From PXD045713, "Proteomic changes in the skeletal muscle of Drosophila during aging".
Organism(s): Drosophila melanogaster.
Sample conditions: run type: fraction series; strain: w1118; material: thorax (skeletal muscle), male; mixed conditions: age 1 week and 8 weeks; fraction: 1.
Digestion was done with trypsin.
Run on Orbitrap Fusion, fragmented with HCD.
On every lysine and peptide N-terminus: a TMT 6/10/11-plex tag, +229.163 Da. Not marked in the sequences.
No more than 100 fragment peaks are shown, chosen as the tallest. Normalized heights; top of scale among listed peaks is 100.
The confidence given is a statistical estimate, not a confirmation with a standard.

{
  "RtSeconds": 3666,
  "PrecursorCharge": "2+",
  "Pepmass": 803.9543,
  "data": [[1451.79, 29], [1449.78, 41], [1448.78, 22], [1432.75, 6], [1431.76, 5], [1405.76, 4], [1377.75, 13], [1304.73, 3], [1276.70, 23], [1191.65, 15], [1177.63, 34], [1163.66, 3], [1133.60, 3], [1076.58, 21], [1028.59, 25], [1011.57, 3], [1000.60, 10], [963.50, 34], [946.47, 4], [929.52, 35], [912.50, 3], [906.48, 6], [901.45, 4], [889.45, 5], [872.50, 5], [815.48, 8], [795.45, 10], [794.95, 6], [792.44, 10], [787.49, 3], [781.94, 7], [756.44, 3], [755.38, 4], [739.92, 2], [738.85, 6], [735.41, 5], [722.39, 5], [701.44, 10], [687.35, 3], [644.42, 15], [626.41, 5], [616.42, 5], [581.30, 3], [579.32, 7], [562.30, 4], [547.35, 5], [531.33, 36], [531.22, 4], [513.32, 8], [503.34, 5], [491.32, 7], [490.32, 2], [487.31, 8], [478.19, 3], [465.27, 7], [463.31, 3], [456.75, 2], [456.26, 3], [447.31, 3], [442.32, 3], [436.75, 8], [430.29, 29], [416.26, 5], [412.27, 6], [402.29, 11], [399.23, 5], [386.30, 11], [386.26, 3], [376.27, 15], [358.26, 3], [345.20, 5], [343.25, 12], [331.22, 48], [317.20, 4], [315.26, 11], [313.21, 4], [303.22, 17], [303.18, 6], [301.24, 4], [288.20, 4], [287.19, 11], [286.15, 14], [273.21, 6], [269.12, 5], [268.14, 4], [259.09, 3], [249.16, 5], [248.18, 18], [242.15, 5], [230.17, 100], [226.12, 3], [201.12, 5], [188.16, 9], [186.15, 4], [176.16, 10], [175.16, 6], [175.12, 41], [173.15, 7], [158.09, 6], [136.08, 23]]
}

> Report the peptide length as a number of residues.
Number of residues: 13.

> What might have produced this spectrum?
TVTIGNGGVYIQR
Assignment confidence: fairly confident

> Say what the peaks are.
230.17 = cleaved tag | 331.22 = b1 | 175.12 = y1 | 531.33 = b3 | 929.52 = b8 | 1177.63 = y11 | 963.50 = y9 | 430.29 = b2 | 1028.59 = b9 | 136.08 = immonium Y | 1276.70 = y12 | 1076.58 = y10 | 303.22 = a1 | 644.42 = b4 | 1191.65 = b10 | 286.15 = y2-NH3 | 402.29 = a2 | 1000.60 = a9 | 701.44 = b5 | 792.44 = y7 | 795.45 = precursor-NH3(2+) | 815.48 = b6 | 513.32 = b3-H2O | 579.32 = y4 | 303.18 = y2 | 158.09 = y1-NH3 | 794.95 = precursor-H2O(2+) | 906.48 = y8 | 412.27 = b2-H2O | 503.34 = a3 | 626.41 = b4-H2O | 889.45 = y8-NH3 | 201.12 = internal VT | 872.50 = b7 | 399.23 = y3-NH3 | 416.26 = y3 | 616.42 = a4 | 242.15 = internal IQ | 735.41 = y6 | 946.47 = y9-NH3 | 562.30 = y4-NH3 | 1011.57 = b9-NH3 | 1304.73 = b11 | 787.49 = a6 | 912.50 = b8-NH3 | 1163.66 = a10

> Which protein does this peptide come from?
Baramicin A1 (BaraA1, C0HLZ9), residues 158 to 170.

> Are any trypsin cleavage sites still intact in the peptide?
No missed cleavages.

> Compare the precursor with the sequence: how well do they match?
The computed m/z is 803.9593; the error is therefore -6.3 ppm.